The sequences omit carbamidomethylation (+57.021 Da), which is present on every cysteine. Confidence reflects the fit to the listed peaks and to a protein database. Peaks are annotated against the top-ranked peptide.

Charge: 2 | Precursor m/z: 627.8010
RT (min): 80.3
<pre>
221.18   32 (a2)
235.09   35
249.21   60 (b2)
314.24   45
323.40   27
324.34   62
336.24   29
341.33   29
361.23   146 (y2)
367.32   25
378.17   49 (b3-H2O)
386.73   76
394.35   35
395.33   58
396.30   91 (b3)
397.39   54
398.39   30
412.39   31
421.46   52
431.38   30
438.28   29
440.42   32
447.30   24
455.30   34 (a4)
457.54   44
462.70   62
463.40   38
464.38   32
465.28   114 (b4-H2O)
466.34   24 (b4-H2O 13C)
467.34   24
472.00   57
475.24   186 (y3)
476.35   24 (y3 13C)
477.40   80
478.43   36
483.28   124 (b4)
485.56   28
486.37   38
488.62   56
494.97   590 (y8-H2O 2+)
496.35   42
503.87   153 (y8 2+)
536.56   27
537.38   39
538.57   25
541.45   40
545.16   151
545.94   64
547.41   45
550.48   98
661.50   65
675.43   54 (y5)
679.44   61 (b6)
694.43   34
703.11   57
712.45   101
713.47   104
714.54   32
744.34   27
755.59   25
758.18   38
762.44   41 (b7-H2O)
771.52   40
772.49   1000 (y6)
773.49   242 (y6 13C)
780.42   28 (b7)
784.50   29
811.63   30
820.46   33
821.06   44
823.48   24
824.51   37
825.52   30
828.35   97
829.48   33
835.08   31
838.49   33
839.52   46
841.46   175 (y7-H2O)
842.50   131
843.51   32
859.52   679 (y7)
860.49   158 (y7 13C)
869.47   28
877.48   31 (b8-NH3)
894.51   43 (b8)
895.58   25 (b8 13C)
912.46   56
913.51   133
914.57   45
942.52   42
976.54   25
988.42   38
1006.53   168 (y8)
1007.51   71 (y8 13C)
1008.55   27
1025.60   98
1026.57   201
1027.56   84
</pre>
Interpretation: FTM[Oxidation]SPVTNWR (99%)
Mods: oxidation on M3
Calculated monoisotopic mass: 1253.5863 Da
Mass error: +0.9 ppm
Share of listed intensity explained: 55%
Protein match: Asparaginase (B9G79_06840, A0A1Z3N788)
Protein's organism: Bdellovibrio bacteriovorus
Stretches of unproven order: F1-T2, W9-R10

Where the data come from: Recorded for this sample: organism: Bdellovibrio bacteriovorus; material: cells; extract: sucrose gradient top fraction (soluble cytosolic proteins); method: LTQ Orbitrap Velos, CID, 120 min stepped gradient. For digestion, trypsin was used. Note that fragmentation was by CID. Low-resolution MS/MS; allow 0.5 m/z on fragment masses.